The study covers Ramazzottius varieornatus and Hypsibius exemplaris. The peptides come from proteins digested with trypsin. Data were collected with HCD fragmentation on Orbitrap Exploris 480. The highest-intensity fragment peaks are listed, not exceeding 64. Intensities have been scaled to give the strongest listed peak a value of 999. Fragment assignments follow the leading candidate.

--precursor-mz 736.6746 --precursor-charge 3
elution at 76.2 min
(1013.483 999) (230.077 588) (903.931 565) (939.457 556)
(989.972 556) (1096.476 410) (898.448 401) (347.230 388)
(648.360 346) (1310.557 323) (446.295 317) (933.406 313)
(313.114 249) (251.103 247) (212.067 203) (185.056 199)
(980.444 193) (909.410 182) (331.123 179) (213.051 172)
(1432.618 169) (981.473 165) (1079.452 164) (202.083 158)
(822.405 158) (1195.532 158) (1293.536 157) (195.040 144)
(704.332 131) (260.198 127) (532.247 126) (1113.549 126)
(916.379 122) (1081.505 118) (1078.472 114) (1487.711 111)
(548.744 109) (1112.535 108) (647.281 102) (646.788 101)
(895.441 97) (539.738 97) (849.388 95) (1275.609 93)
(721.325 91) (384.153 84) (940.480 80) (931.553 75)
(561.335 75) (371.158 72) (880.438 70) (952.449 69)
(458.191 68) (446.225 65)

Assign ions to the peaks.
y2 (260.198); y3 (347.230); y4 (446.295); y5 (561.335); y6 (648.360); y8 (898.448); y9 (1013.483); y10 (1112.535); y11 (1275.609); y13 (1487.711); y14²⁺ (822.405); y15²⁺ (903.931); y16²⁺ (939.457); y17²⁺ (989.972); b2 (230.077); b3 (331.123); b6 (721.325); b8 (933.406); b9 (1096.476); b9²⁺ (548.744); b10 (1195.532); b11 (1310.557); y8-H2O (880.438); y17-NH3²⁺ (981.473); b2-H2O (212.067); b2-NH3 (213.051); b3-H2O (313.114); b4-H2O (384.153); b8-NH3 (916.379); b9-H2O (1078.472); b9-NH3 (1079.452); b9-H2O²⁺ (539.738); b11-NH3 (1293.536); b11-H2O²⁺ (646.788); b11-NH3²⁺ (647.281); a2 (202.083); internal-YS (251.103)

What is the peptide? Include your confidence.
- DNTAYRPDYVDYSSDVSIK (99%)

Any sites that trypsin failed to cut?
The peptide contains none.

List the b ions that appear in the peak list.
b2, b3, b6, b8, b9, b10 and b11.